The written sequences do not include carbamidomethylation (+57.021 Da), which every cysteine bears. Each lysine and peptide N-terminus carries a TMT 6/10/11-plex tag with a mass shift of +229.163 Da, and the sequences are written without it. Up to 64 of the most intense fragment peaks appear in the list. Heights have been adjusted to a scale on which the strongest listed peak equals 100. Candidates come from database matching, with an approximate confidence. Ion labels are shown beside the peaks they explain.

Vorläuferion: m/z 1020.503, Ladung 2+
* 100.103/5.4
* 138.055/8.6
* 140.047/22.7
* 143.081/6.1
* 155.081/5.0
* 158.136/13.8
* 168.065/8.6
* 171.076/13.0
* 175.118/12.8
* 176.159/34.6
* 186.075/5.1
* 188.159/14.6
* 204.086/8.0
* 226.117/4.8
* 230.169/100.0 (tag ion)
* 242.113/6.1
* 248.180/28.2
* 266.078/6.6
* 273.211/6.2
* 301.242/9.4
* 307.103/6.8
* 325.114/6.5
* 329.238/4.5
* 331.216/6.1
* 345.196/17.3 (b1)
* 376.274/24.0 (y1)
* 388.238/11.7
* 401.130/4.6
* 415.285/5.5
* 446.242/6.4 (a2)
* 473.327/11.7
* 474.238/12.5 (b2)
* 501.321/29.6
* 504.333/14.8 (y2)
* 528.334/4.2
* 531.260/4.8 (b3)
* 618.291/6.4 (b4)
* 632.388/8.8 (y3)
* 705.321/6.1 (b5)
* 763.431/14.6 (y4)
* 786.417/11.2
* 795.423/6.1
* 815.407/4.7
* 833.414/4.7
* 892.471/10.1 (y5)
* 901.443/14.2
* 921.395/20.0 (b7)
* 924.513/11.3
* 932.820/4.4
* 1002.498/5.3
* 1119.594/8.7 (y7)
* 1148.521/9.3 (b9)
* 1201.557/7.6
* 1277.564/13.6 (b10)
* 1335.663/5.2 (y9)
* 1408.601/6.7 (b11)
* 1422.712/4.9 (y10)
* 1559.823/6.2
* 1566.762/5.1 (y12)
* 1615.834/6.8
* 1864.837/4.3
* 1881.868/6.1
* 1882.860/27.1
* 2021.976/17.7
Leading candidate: DEGSSSEVQEMQQK - confident, 99%
Modified residues: only the fixed ones; Calculated mass: 2038.9883 Da; Backbone bonds with an ion: 11 of 13; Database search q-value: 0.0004

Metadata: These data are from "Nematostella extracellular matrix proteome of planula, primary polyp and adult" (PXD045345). The sample was obtained from Nematostella vectensis. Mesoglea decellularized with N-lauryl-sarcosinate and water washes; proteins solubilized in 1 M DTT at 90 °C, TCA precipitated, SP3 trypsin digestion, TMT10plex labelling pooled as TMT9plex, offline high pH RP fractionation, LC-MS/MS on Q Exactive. Recorded for this sample: material: decellularized mesoglea (extracellular matrix). Digested with trypsin. Run on Q Exactive.